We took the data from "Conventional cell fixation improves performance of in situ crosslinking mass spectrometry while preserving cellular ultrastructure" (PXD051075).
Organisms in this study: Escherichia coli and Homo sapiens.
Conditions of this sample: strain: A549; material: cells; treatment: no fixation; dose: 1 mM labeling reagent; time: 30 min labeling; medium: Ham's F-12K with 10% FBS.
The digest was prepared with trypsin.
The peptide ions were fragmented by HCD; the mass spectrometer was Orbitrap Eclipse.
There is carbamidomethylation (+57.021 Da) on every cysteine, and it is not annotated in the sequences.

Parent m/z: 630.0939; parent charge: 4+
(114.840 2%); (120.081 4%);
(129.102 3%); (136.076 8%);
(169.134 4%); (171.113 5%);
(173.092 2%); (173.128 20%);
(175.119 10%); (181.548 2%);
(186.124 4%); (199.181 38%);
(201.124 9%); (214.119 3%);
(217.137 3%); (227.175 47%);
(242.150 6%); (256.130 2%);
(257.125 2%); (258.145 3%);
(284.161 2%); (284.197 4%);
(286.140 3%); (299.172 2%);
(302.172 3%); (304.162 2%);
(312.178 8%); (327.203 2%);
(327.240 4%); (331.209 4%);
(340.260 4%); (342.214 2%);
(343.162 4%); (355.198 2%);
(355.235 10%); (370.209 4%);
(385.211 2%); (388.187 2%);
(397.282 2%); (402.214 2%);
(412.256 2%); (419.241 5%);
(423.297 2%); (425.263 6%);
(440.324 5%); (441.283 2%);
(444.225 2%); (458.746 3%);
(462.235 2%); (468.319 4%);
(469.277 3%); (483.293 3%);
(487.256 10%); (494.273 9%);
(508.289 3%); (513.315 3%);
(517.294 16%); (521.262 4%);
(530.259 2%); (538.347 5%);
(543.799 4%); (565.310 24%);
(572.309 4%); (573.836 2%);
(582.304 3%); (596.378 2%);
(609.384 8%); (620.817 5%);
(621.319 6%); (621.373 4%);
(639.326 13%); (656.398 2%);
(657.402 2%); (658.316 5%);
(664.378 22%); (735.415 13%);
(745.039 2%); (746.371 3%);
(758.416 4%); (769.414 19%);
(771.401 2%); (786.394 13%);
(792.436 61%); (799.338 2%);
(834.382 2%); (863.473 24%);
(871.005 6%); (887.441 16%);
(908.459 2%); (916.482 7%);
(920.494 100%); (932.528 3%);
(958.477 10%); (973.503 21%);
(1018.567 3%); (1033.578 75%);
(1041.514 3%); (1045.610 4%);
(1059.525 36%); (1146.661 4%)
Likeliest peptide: no peptide assigned
Observed mass: 2516.346 Da